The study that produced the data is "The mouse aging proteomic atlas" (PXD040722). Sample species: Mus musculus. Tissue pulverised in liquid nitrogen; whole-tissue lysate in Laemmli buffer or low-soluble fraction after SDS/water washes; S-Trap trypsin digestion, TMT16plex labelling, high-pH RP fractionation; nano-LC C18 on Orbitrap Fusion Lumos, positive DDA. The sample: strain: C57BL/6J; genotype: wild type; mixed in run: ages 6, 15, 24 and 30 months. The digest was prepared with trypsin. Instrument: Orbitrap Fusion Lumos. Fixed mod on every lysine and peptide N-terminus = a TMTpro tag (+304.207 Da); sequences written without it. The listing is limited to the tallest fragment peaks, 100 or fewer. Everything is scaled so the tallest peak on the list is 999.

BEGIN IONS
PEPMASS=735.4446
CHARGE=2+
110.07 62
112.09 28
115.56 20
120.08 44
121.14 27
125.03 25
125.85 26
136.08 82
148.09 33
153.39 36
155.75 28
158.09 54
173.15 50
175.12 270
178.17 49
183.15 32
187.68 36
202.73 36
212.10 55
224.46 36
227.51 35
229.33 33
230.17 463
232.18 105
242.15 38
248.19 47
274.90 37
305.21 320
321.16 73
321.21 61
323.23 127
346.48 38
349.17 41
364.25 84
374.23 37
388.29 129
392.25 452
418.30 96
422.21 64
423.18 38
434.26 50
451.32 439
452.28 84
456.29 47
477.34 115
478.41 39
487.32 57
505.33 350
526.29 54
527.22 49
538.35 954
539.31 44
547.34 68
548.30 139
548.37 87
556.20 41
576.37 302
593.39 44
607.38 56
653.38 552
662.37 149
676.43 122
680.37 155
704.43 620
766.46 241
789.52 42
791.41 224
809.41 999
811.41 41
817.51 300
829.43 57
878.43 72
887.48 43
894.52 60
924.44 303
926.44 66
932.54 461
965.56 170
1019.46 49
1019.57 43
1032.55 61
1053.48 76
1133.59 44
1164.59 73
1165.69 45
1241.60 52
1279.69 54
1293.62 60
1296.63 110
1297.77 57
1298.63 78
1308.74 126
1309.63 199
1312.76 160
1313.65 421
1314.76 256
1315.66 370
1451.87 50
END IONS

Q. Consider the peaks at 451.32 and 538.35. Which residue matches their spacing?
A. Gap 87.03: serine (S), residue mass 87.03.

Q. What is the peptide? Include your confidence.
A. SIAQLN(deam)SK
Match confidence: almost certain
Could also be: n/a

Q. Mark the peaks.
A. y1 (451.32); y2 (538.35); y3 (653.38); y4 (766.46); y5 (894.52); y6 (965.56); b1 (392.25); b2 (505.33); b3 (576.37); b4 (704.43); b5 (817.51); b6 (932.54); b7 (1019.57); b2-H2O (487.32); a1 (364.25); a2 (477.34); a3 (548.37); a4 (676.43); a5 (789.52); intact tag (305.21)

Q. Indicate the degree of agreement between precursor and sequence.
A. The m/z calculates to 735.4446, so the error is 0.0 ppm.

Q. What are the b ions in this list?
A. b1, b2, b3, b4, b5, b6 and b7.

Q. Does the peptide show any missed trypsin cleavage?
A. No.